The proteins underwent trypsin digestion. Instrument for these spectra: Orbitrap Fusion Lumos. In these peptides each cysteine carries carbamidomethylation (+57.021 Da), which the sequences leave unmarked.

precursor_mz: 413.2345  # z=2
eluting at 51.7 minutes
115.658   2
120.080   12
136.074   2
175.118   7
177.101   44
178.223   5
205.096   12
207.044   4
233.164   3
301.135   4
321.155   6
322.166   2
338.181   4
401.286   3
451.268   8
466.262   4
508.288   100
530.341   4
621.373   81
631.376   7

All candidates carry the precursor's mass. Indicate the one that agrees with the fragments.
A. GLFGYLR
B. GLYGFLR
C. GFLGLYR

Candidate C, GFLGLYR.

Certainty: 99%
Explained peaks: y1 175.118 | y2 338.181 | y3 451.268 | y4 508.288 | y5 621.373 | b2 205.096 | y2-NH3 321.155 | a2 177.101 | imm. F 120.080 | imm. Y 136.074